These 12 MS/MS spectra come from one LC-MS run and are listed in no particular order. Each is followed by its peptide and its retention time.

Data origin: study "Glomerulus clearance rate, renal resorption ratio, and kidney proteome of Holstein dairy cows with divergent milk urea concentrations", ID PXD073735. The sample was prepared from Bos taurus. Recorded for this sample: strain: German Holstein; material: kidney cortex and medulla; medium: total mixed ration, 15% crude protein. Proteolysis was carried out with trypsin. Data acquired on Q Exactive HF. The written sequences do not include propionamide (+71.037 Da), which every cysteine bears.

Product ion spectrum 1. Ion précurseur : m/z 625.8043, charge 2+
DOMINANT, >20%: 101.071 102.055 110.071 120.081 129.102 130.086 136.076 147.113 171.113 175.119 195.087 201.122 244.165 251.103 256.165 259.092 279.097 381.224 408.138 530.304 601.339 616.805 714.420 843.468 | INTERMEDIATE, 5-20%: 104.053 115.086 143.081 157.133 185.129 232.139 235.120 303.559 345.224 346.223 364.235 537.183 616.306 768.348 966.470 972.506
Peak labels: 101.071 -> Q immonium, 102.055 -> E immonium, 136.076 -> Y immonium, 157.133 -> int. IA-CO, 171.113 -> int. LG, 175.119 -> y1, 185.129 -> int. IA, 232.139 -> y2, 251.103 -> a2, 259.092 -> int. EE, 279.097 -> b2, 345.224 -> y3, 408.138 -> b3, 530.304 -> y5, 537.183 -> b4, 601.339 -> y6, 616.805 -> parent-H2O++, 714.420 -> y7, 843.468 -> y8, 972.506 -> y9
Peptide call: DYEEIAGQLGR
Probability correct: 99%
Eluted at 50.0 min

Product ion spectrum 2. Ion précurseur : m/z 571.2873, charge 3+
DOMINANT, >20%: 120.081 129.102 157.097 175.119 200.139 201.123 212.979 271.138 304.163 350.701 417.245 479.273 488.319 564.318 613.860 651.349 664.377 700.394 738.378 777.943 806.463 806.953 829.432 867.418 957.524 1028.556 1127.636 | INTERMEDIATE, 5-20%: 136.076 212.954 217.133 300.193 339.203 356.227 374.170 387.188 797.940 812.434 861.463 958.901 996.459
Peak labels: 120.081 -> F immonium, 175.119 -> y1, 304.163 -> y2, 374.170 -> int. EPF, 417.245 -> y3, 564.318 -> y4, 651.349 -> y5, 738.378 -> y6, 867.418 -> y7, 996.459 -> y8
Peptide call: LKTEPFEESSFLER
Probability correct: 99%
Apparently also in the isolation window: VGNLTVVAKEPDSILR/3 at m/z 570.99, with 157.097 -> b2, 271.138 -> b3, 488.319 -> y4, 700.394 -> y6, 1127.636 -> y10
Eluted at 50.7 min

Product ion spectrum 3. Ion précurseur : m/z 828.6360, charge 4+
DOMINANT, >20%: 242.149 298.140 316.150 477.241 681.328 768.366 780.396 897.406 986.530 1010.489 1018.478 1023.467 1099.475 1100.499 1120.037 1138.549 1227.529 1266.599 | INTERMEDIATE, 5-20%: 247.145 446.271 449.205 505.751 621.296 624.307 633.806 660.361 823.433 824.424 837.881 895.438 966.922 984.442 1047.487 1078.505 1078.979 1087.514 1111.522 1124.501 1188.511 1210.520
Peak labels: 242.149 -> int. LQ, 449.205 -> b7++, 477.241 -> y5, 505.751 -> b8++, 621.296 -> b5, 624.307 -> y6, 633.806 -> b10++, 681.328 -> y7, 768.366 -> b6, 780.396 -> y8, 837.881 -> y15++, 895.438 -> y9, 897.406 -> b7, 966.922 -> y17++, 1010.489 -> b8, 1023.467 -> y18++, 1078.505 -> b17++, 1078.979 -> y19-NH3++, 1138.549 -> b9, 1266.599 -> b10
Peptide call: RFSTEFELQQLEEFKENNM[Oxidation]DVGFGSGTR
Probability correct: 99%
Apparently also in the isolation window: DSLLQDGEFTM[Oxidation]DLR/2 at m/z 828.38, with 316.150 -> b3, 984.442 -> y8, 1099.475 -> y9, 1227.529 -> y10
Eluted at 64.8 min

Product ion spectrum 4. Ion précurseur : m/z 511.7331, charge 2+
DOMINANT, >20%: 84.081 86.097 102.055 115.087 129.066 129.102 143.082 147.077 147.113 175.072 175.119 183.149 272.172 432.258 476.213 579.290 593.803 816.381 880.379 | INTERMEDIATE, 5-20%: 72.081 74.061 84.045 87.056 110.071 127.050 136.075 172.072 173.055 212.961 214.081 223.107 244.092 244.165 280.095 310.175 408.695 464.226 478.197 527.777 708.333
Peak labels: 72.081 -> V immonium, 74.061 -> T immonium, 84.045 -> E-H2O immonium, 102.055 -> E immonium, 115.087 -> a2, 143.082 -> b2, 175.119 -> y1, 244.092 -> int. AGD, 432.258 -> y4, 476.213 -> y9++, 579.290 -> y5, 708.333 -> y6, 816.381 -> y8-CH4SO, 880.379 -> y8
Peptide call: AAGDEM[Oxidation]GTVR
Probability correct: 99%
Eluted at 9.5 min

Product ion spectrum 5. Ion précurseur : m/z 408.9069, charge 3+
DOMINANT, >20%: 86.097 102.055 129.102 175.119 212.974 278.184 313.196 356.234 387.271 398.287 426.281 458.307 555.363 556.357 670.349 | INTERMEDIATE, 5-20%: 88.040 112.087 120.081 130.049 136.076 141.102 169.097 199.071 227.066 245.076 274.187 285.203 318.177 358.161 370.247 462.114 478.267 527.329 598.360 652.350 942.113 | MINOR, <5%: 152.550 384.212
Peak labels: 86.097 -> L/I immonium, 88.040 -> D immonium, 102.055 -> E immonium, 112.087 -> R-NH3 immonium, 141.102 -> int. PA-CO, 169.097 -> int. PA, 175.119 -> y1, 227.066 -> int. ED-H2O, 245.076 -> int. ED, 274.187 -> y2, 278.184 -> y5++, 285.203 -> a3, 313.196 -> b3, 358.161 -> int. IED, 370.247 -> y3-NH3, 387.271 -> y3, 398.287 -> a4, 426.281 -> b4, 458.307 -> y4, 555.363 -> y5, 670.349 -> b6
Peptide call: RGVIEDPALVR
Probability correct: 99%
Eluted at 34.9 min

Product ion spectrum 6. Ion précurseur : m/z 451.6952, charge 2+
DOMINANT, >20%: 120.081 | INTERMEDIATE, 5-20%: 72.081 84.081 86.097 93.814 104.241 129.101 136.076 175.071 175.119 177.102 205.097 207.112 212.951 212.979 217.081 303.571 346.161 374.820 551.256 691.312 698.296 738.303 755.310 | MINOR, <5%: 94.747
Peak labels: 120.081 -> F immonium, 175.119 -> y1, 177.102 -> a2, 205.097 -> b2, 551.256 -> y4, 691.312 -> y6-CH4SO, 698.296 -> y5, 755.310 -> y6
Peptide call: FGM[Oxidation]DNFR
Probability correct: 99%
Eluted at 28.2 min

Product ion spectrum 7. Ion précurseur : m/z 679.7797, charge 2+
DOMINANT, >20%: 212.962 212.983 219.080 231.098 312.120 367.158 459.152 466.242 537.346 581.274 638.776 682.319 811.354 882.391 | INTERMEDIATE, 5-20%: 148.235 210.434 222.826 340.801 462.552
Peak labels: 219.080 -> int. AM[Oxidation], 231.098 -> a2, 312.120 -> b3-H2O, 459.152 -> b4-H2O, 466.242 -> y3, 581.274 -> y4, 682.319 -> y5, 811.354 -> y6, 882.391 -> y7
Peptide call: EEAM[Oxidation]AETDQYR
Probability correct: 99%
Eluted at 17.1 min

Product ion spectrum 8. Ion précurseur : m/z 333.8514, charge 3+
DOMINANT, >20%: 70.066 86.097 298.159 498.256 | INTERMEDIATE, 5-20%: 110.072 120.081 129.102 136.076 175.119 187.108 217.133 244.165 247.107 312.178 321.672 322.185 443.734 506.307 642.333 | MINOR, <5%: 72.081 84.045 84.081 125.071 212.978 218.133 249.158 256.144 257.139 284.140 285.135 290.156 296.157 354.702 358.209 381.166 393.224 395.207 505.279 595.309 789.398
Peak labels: 70.066 -> P immonium, 84.081 -> K-NH3 immonium, 86.097 -> L/I immonium, 110.072 -> H immonium, 120.081 -> F immonium, 129.102 -> y1-H2O, 244.165 -> y2, 257.139 -> int. FH-CO, 285.135 -> int. FH, 296.157 -> y7+++, 321.672 -> b5++, 358.209 -> b3, 395.207 -> y6++, 443.734 -> y7++, 505.279 -> y4, 642.333 -> b5, 789.398 -> y6
Peptide call: LPFHFNPK
Probability correct: 99%
Eluted at 37.8 min

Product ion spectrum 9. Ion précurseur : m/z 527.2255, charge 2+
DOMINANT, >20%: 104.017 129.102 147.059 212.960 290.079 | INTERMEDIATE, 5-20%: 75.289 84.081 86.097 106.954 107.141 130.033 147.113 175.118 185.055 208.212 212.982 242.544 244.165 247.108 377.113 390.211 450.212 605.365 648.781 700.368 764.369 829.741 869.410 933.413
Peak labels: 86.097 -> L/I immonium, 147.059 -> a1, 175.118 -> y1, 290.079 -> b2, 377.113 -> b3, 450.212 -> y3, 700.368 -> y6-CH4SO, 764.369 -> y6
Peptide call: CDSNLQM[Oxidation]R
Probability correct: 95%
Eluted at 10.6 min

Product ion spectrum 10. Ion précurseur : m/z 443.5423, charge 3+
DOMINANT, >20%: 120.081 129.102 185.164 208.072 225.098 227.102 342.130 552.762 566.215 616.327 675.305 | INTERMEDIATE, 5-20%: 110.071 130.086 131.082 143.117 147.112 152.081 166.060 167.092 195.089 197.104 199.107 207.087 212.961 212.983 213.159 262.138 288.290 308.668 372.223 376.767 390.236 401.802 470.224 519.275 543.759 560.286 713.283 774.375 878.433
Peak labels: 110.071 -> H immonium, 120.081 -> F immonium, 129.102 -> y1-H2O, 130.086 -> y1-NH3, 147.112 -> y1, 197.104 -> a2, 199.107 -> int. PE-CO, 207.087 -> b2-H2O, 225.098 -> b2, 227.102 -> int. PE, 262.138 -> y2, 308.668 -> y5++, 342.130 -> int. PED, 372.223 -> y3-H2O, 390.236 -> y3, 470.224 -> int. PEKD, 519.275 -> y4, 543.759 -> y9-H2O++, 552.762 -> y9++, 566.215 -> b5, 616.327 -> y5, 713.283 -> b6, 878.433 -> y7
Peptide call: SHPEDFPEKDK
Probability correct: 99%
Eluted at 12.8 min

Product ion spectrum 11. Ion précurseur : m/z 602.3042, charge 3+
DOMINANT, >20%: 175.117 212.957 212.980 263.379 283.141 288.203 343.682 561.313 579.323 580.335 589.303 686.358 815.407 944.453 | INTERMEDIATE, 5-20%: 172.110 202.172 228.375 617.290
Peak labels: 175.117 -> y1, 283.141 -> int. PGQ, 288.203 -> y2, 343.682 -> y5++, 561.313 -> b5-H2O, 579.323 -> b5, 589.303 -> y4, 686.358 -> y5, 815.407 -> y6, 944.453 -> y7
Peptide call: HQVTLPGQEEPWDIR
Probability correct: 99%
Eluted at 51.8 min

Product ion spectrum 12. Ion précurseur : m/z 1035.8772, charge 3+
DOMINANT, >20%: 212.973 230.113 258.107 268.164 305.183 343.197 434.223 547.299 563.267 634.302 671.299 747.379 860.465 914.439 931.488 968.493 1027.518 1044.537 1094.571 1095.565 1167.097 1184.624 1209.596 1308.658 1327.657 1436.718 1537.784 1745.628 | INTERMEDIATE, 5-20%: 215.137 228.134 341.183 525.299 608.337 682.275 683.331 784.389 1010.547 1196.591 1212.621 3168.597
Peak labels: 215.137 -> int. LT, 228.134 -> int. NL, 230.113 -> a3, 258.107 -> b3, 268.164 -> int. PAV, 305.183 -> y3, 343.197 -> int. LTQ, 434.223 -> y4, 525.299 -> int. PAVSGL, 563.267 -> y5, 634.302 -> y6, 671.299 -> b6, 747.379 -> y7, 784.389 -> b7, 860.465 -> y8, 914.439 -> b8-NH3, 931.488 -> y9, 1027.518 -> b9-NH3, 1044.537 -> b9, 1094.571 -> y10, 1095.565 -> y10 isotope, 1209.596 -> y11, 1212.621 -> b11, 1308.658 -> y12, 1436.718 -> y13, 1537.784 -> y14
Peptide call: AEGLWNLFLPAVSGLTQVDYALIAEETGK
Probability correct: 99%
Eluted at 86.2 min